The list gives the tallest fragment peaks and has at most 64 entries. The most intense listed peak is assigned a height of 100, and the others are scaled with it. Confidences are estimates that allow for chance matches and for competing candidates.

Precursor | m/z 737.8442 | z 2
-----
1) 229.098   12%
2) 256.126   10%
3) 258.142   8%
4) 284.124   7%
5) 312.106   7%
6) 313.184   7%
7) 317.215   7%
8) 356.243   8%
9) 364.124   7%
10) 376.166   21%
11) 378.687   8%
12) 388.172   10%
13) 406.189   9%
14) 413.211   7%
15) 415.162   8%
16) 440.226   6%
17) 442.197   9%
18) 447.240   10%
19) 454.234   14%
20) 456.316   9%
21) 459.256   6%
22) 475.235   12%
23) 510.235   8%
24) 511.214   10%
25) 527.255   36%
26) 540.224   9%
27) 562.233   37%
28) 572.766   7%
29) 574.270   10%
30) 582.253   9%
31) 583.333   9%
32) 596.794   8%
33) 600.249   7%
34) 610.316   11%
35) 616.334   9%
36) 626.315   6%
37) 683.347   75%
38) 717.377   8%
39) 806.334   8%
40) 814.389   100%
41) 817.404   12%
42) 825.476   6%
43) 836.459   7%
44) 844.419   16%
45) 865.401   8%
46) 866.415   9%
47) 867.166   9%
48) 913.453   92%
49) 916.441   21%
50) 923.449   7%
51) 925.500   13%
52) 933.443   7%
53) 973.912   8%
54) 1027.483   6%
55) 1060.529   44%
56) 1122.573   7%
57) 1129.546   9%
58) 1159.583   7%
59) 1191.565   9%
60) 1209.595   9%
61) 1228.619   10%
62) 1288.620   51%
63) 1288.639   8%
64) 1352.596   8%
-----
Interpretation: DAPMFVMGVNHEK
Estimated probability: 0.99
Close rivals: none
Modified residues: none
Theoretical neutral mass: 1473.6745 Da
Share of listed intensity explained: 57%
Protein match: Glyceraldehyde-3-phosphate dehydrogenase (GAPDH, P04406)
Organism: Homo sapiens
Precursor neutral mass: 1473.674 Da
Order not fixed by the main ion series: D1-A2, H11-K13
Marked peaks: 413.211: y3+; 527.255: y4+; 626.315: y5+; 683.347: y6+; 814.389: y7+; 913.453: y8+; 1060.529: y9+; 1191.565: y10+; 1288.620: y11+; 284.124: b3+; 415.162: b4+; 562.233: b5+; 258.142: y2-H2O+; 510.235: y4-NH3+; 256.126: a3+; 229.098: int PM; 376.166: int PMF; 475.235: int PMFV

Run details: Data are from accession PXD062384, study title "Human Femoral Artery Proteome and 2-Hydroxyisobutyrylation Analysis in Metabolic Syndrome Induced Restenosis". The material is from Homo sapiens. The proteins underwent trypsin digestion. Instrument used: timsTOF Pro. Note that fragments of known charge are reported as if singly charged.